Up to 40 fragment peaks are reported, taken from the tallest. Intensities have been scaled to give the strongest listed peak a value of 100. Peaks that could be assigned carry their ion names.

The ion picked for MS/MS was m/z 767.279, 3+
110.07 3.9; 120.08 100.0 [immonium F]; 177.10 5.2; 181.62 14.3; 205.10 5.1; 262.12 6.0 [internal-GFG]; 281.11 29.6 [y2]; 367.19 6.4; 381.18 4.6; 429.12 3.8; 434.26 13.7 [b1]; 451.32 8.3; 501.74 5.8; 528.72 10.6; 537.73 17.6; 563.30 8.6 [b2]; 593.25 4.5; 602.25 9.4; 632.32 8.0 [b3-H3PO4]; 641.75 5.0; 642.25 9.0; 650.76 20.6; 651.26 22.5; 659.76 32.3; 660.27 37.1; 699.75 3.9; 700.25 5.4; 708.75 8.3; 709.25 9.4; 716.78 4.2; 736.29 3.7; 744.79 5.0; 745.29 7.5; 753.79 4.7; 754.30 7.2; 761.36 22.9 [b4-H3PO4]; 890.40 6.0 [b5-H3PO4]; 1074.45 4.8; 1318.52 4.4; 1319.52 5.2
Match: [TMTpro]-EES[Phospho]EES[Phospho]DEDMGFGLFD (90%)
Mods: a TMTpro tag on the N-terminus, phosphorylation on S3 and phosphorylation on S6; Formula: C84[13C]7H133N17[15N]2O44P2S; Matched intensity: 39%; Measured neutral mass: 2298.815 Da

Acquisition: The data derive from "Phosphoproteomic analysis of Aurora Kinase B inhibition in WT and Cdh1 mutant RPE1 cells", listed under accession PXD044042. Sample organism: Homo sapiens. Sample conditions: strain: RPE1; material: cells; tmt mix: wild type and Cdh1 mutant, barasertib and untreated. The digesting enzyme was trypsin. Acquisition: HCD on Orbitrap Eclipse.